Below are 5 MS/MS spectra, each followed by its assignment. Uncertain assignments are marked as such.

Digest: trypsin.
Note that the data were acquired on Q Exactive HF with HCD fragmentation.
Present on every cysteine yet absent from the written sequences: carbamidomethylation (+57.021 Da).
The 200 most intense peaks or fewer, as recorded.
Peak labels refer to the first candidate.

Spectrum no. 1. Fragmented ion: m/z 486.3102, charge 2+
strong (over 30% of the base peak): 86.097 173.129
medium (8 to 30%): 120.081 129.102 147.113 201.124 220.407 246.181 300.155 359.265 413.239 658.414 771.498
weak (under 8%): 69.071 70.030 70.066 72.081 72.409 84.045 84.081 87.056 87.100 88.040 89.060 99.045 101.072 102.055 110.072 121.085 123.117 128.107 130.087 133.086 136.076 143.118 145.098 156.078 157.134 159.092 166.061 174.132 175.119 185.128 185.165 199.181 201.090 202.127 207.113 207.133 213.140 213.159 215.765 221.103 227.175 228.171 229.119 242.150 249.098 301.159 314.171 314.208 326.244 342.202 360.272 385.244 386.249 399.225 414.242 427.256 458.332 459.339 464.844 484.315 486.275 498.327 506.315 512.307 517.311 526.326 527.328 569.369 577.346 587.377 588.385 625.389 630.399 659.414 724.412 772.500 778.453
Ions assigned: 147.113: y1 | 246.181: y2 | 359.265: y3 | 458.332: y4 | 587.377: y5 | 658.414: y6 | 771.498: y7 | 201.124: b2 | 314.208: b3 | 385.244: b4 | 129.102: y1-H2O | 130.087: y1-NH3 | 228.171: y2-H2O | 569.369: y5-H2O | 173.129: a2 | 157.134: int. IA-CO | 185.128: int. IA | 185.165: int. VL-CO | 199.181: int. LI-CO | 213.159: int. VL | 227.175: int. LI | 229.119: int. EV | 300.155: int. AEV | 314.171: int. IAE | 342.202: int. EVL | 413.239: int. IAEV | 427.256: int. LIAE | 72.081: V immonium | 84.045: E-H2O immonium | 84.081: K-NH3 immonium | 86.097: L/I immonium | 102.055: E immonium | 87.100: L/I immonium iso1 | 174.132: a2 iso1 | 202.127: b2 iso1 | 301.159: int. AEV iso1 | 360.272: y3 iso1 | 386.249: b4 iso1 | 414.242: int. IAEV iso1 | 459.339: y4 iso1 | 588.385: y5 iso1 | 659.414: y6 iso1 | 772.500: y7 iso1
Plausible peptides: {"SLIAEVLVK": 0.99}
Precursor mass error: -0.4 ppm | Backbone bonds with an ion: 7 of 8 | Residues whose order the peaks leave open: S1-L2

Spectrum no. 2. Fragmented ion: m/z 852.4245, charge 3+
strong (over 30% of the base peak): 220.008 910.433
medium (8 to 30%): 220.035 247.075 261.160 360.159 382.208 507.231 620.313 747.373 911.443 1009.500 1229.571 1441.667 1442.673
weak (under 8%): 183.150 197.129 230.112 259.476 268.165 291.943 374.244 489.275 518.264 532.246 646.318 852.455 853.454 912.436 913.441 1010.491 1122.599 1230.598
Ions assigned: 518.264: y4 | 646.318: y5 | 747.373: y6 | 910.433: y7 | 1009.500: y8 | 1229.571: y10 | 1441.667: y12 | 247.075: b2 | 360.159: b3 | 507.231: b4 | 620.313: b5 | 197.129: int. PV | 230.112: int. TQ | 261.160: int. IF | 268.165: int. PVA | 374.244: int. IFL | 382.208: int. PVAN | 911.443: y7 iso1 | 1442.673: y12 iso1
Plausible peptides: {"MDIFLLPVANPDGYVYTQTQNR": 0.99}
Precursor mass error: -0.4 ppm | Backbone bonds with an ion: 11 of 21 | Residues whose order the peaks leave open: M1-D2, L6-N10, P11-D12, G13-Y14, T19-R22

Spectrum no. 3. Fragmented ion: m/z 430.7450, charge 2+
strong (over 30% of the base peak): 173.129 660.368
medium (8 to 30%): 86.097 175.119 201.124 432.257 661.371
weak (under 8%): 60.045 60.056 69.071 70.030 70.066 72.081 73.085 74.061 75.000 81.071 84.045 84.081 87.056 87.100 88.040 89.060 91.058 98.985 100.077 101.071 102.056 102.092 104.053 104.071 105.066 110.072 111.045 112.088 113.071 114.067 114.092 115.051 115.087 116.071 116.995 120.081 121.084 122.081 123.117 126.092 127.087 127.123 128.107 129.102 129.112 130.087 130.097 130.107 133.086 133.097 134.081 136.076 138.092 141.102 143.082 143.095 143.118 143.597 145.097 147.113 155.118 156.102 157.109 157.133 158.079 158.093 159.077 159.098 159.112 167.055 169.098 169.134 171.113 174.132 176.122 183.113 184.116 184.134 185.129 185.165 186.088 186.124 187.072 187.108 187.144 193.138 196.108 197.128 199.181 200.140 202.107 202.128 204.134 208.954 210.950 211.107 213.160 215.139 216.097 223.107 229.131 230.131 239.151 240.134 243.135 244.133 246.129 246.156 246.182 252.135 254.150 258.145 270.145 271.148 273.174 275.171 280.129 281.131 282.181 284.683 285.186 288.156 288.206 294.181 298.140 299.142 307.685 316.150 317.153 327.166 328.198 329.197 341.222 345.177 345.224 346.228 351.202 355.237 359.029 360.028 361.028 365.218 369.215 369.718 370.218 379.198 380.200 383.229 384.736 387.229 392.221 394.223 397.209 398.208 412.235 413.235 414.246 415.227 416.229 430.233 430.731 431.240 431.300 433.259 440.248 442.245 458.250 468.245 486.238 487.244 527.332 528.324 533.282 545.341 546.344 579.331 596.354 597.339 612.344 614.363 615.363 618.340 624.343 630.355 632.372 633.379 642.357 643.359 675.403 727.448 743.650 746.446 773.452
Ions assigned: 175.119: y1 | 288.206: y2 | 545.341: y5 | 273.174: y5^2 | 660.368: y6 | 201.124: b2 | 316.150: b3 | 157.109: y1-H2O | 158.093: y1-NH3 | 527.332: y5-H2O | 642.357: y6-H2O | 183.113: b2-H2O | 298.140: b3-H2O | 173.129: a2 | 288.156: a3 | 143.118: int. GL-CO | 171.113: int. GL | 240.134: int. SGL-H2O | 258.145: int. SGL | 60.045: S immonium | 86.097: L/I immonium | 88.040: D immonium | 112.088: R-NH3 immonium | 129.112: R immonium | 87.100: L/I immonium iso1 | 159.098: y1-NH3 iso1 | 174.132: a2 iso1 | 176.122: y1 iso1 | 184.116: b2-H2O iso1 | 202.128: b2 iso1 | 299.142: b3-H2O iso1 | 317.153: b3 iso1 | 546.344: y5 iso1 | 643.359: y6-H2O iso1 | 661.371: y6 iso1
Plausible peptides: {"LSDSGLLR": 0.40, "SLDEKLR": 0.20}
Different peptides fit this precursor.

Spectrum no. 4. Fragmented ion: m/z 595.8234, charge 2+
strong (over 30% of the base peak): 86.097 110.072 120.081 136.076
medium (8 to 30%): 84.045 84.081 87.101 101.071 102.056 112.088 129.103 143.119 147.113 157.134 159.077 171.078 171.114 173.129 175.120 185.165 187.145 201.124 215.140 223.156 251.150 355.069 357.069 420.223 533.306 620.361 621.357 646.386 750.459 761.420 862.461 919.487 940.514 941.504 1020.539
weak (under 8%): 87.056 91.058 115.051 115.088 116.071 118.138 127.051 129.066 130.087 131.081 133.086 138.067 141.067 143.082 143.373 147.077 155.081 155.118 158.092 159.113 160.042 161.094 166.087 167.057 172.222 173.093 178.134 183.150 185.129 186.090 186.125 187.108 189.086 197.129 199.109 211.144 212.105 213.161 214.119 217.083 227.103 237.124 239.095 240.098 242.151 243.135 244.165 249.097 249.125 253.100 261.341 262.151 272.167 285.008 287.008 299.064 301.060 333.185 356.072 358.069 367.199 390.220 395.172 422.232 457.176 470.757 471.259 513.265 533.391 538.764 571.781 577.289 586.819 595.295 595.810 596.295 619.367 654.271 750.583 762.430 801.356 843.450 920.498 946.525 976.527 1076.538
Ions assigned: 175.120: y1 | 333.185: y3 | 420.223: y4 | 533.306: y5 | 646.386: y6 | 761.420: y7 | 862.461: y8 | 919.487: y9 | 1020.539: y10 | 171.114: b2 | 158.092: y1-NH3 | 143.119: a2 | 244.165: a3 | 586.819: p-H2O^2 | 86.097: L/I immonium | 112.088: R-NH3 immonium | 87.101: L/I immonium iso1 | 762.430: y7 iso1 | 920.498: y9 iso1
Plausible peptides: {"VATGTDLLSGTR": 0.99}
Precursor mass error: +1.7 ppm | Backbone bonds with an ion: 9 of 11 | Residues whose order the peaks leave open: V1-A2, G10-T11

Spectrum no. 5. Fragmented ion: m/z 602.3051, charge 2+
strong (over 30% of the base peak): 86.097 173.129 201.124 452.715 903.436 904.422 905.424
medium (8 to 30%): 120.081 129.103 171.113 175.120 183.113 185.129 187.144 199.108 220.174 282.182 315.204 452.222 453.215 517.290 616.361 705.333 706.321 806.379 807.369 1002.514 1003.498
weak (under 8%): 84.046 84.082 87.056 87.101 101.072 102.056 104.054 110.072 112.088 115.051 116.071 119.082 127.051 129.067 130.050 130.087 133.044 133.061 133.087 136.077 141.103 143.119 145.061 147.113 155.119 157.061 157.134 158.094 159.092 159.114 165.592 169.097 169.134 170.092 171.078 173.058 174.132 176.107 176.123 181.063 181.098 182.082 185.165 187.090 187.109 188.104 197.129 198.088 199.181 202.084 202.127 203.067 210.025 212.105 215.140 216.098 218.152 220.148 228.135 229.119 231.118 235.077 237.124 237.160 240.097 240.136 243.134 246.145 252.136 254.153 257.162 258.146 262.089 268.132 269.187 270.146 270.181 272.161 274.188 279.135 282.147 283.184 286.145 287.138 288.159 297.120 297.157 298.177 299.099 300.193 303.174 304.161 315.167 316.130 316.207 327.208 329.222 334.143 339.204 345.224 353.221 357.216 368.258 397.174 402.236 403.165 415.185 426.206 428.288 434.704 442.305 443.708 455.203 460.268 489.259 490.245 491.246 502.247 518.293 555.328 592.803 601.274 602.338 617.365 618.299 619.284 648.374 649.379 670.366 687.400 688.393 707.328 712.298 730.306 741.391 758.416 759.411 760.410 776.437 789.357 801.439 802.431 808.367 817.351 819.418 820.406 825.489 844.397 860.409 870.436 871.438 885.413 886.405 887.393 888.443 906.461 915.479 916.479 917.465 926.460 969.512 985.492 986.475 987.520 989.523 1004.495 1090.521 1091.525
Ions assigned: 175.120: y1 | 274.188: y2 | 759.411: y6 | 888.443: y7 | 1003.498: y8 | 502.247: y8^2 | 1090.521: y9 | 201.124: b2 | 817.351: b7 | 158.094: y1-NH3 | 257.162: y2-NH3 | 870.436: y7-H2O | 985.492: y8-H2O | 986.475: y8-NH3 | 183.113: b2-H2O | 173.129: a2 | 288.159: a3 | 84.046: E-H2O immonium | 86.097: L/I immonium | 102.056: E immonium | 112.088: R-NH3 immonium | 159.092: W immonium | 87.101: L/I immonium iso1 | 174.132: a2 iso1 | 176.123: y1 iso1 | 202.127: b2 iso1 | 760.410: y6 iso1 | 871.438: y7-H2O iso1 | 1004.495: y8 iso1 | 1091.525: y9 iso1
Plausible peptides: {"LSDEGEWLVR": 0.80}